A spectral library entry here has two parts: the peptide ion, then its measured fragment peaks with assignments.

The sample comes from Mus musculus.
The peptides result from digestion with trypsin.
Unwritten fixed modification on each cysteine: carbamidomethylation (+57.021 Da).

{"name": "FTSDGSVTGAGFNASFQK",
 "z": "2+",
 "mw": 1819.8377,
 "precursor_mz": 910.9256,
 "data": [[101.072, 7, "imm. Q"], [102.055, 9], [120.081, 100, "imm. F"], [126.055, 11], [129.102, 8, "y1-H2O"], [136.076, 35], [138.055, 32], [147.113, 12, "y1"], [155.081, 9], [168.065, 8], [175.118, 13], [176.107, 16], [204.086, 18], [216.098, 34], [221.128, 22, "a2"], [226.118, 9], [231.111, 12, "b2-H2O"], [249.123, 19, "b2"], [258.144, 10, "y2-NH3"], [260.088, 8, "internal SDG"], [277.143, 9], [294.167, 8], [318.144, 9, "b3-H2O"], [329.182, 10, "internal VTGA"], [341.108, 9], [361.245, 8], [422.239, 12, "y3"], [428.175, 8], [509.274, 24, "y4"], [521.266, 8], [580.304, 12, "y5"], [595.808, 13], [604.763, 12], [605.263, 14], [677.321, 8, "y6-NH3"], [694.353, 16, "y6"], [742.394, 13], [773.008, 11], [773.351, 7], [835.418, 8], [836.417, 9], [892.938, 13], [893.445, 23], [898.443, 43, "y8"], [969.483, 17, "y9"], [1014.976, 8], [1015.472, 14], [1026.501, 57, "y10"], [1073.489, 12], [1127.545, 85, "y11"], [1131.001, 14], [1144.521, 36], [1158.532, 15], [1159.018, 36], [1208.515, 28], [1218.551, 10], [1219.038, 9], [1226.625, 24, "y12"], [1232.033, 10], [1232.550, 28], [1313.636, 8, "y13"], [1344.682, 7], [1370.657, 14, "y14"], [1572.719, 12, "y16"]]}
Estimated confidence: 99%

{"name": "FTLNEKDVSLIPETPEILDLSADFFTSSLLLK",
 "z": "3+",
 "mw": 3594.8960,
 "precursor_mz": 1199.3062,
 "data": [[120.081, 28, "imm. F"], [126.055, 16], [129.102, 17, "y1-H2O"], [138.055, 70], [147.113, 27, "y1"], [168.065, 35], [175.118, 13], [186.076, 16], [199.107, 24, "internal TP"], [204.086, 49], [227.102, 100, "internal PE"], [260.196, 27, "y2"], [310.140, 19, "internal PET-H2O"], [328.149, 97, "internal PET"], [340.185, 43, "internal IPE"], [366.139, 25], [373.280, 17, "y3"], [453.270, 14, "internal LIPE"], [554.244, 42, "internal PETPE"], [568.301, 39, "internal PEILD"], [573.399, 12, "y5"], [639.331, 12], [649.319, 13], [656.397, 30], [660.431, 13, "y6"], [667.330, 38, "internal PETPEI"], [733.383, 16, "b6"], [761.474, 23, "y7"], [780.408, 21], [785.430, 13], [848.417, 21, "b7"], [895.438, 38], [899.474, 17], [908.547, 20, "y8"], [947.481, 23, "b8"], [1005.538, 24], [1008.508, 13], [1009.510, 14], [1016.514, 13, "b9-H2O"], [1034.517, 21, "b9"], [1055.621, 32, "y9"], [1129.591, 13, "b10-H2O"], [1130.575, 15, "b10-NH3"], [1144.587, 16], [1147.598, 39, "b10"], [1168.608, 13, "y21^2"], [1169.115, 32, "b21-H2O^2"], [1170.639, 32, "y10"], [1233.667, 12], [1241.671, 42, "y11"], [1242.671, 65, "b11-H2O"], [1244.653, 14], [1260.682, 95, "b11"], [1272.677, 16, "y23-H2O^2"], [1328.718, 63, "y12"], [1329.706, 67], [1441.774, 17, "y13"], [1442.783, 18, "y13 M+1"], [1556.834, 26, "y14"], [1557.811, 37], [1669.889, 21, "y15"], [1670.903, 38, "y15 M+1"], [2010.041, 17], [2011.078, 13]]}
Estimated confidence: 99%

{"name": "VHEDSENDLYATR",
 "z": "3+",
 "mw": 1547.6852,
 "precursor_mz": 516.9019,
 "data": [[110.071, 3, "imm. H"], [112.087, 3, "imm. R-NH3"], [115.087, 4], [116.071, 2], [129.066, 2], [129.102, 5], [136.076, 18, "imm. Y"], [138.066, 2], [147.113, 2], [156.113, 2], [158.092, 6, "y1-NH3"], [175.119, 37, "y1"], [185.103, 3], [212.669, 2], [237.134, 4, "b2"], [240.096, 3], [244.165, 5], [261.122, 4], [271.176, 4], [286.121, 2], [303.145, 55], [320.171, 32], [347.203, 9, "y3"], [348.213, 4], [357.219, 17], [359.239, 2], [366.175, 2, "b3"], [369.137, 2], [373.203, 5], [426.238, 2], [426.754, 6], [435.266, 4], [458.307, 2], [481.202, 2, "b4"], [487.280, 2], [494.788, 7], [495.279, 2], [507.795, 6], [508.285, 5], [510.266, 19, "y4"], [531.271, 2], [549.281, 2], [551.281, 4], [559.350, 2], [568.239, 2, "b5"], [575.295, 2], [616.376, 5], [623.352, 4, "y5"], [646.351, 3], [669.397, 2], [674.361, 5], [695.420, 3], [696.397, 4], [697.270, 3, "b6"], [713.429, 100], [717.401, 5], [745.399, 17], [793.395, 2], [830.489, 14], [852.490, 2], [858.482, 17], [876.488, 3], [926.344, 5, "b8"], [1582.826, 2]]}
Estimated confidence: 99%

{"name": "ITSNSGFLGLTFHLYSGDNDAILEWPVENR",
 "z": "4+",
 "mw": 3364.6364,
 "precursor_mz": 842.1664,
 "data": [[120.081, 4, "imm. F"], [130.065, 2], [132.081, 5], [142.122, 3], [159.092, 45, "imm. W"], [169.133, 4], [170.061, 3], [175.119, 5, "y1"], [187.144, 7, "a2"], [197.128, 4, "b2-H2O"], [199.180, 4, "internal IL-CO"], [202.082, 4, "internal SN"], [215.139, 14, "b2"], [227.175, 4, "internal IL"], [230.077, 3, "internal DN"], [243.134, 10, "internal LE"], [284.159, 2, "b3-H2O"], [289.162, 13, "y2"], [307.666, 14, "y5^2"], [392.192, 4, "y6-NH3^2"], [400.706, 9, "y6^2"], [402.124, 2, "internal GDND"], [418.204, 7, "y3"], [489.157, 5], [503.243, 2, "b5"], [517.271, 7, "y4"], [597.299, 6, "y5-NH3"], [614.325, 100, "y5"], [669.367, 2], [672.301, 2], [689.328, 3, "b7-H2O"], [690.312, 4, "b7-NH3"], [707.337, 3, "b7"], [783.377, 3, "y6-NH3"], [784.393, 2], [800.404, 54, "y6"], [803.397, 3, "b8-NH3"], [877.438, 2, "b9"], [911.437, 5, "y7-H2O"], [929.446, 38, "y7"], [955.940, 3], [956.463, 2], [963.446, 2], [1040.967, 3], [1042.530, 32, "y8"], [1049.453, 4], [1049.979, 2], [1061.995, 4, "b20-NH3^2"], [1070.506, 7, "b20^2"], [1088.511, 3], [1092.524, 3], [1097.025, 4, "b21-H2O^2"], [1106.024, 4, "b21^2"], [1106.524, 7, "b21^2 M+1"], [1107.010, 4], [1150.471, 4], [1155.617, 5, "y9"], [1205.562, 2], [1320.584, 5], [1321.571, 4], [1391.626, 4], [1434.662, 2], [1504.719, 4], [1651.828, 2]]}
Estimated confidence: 99%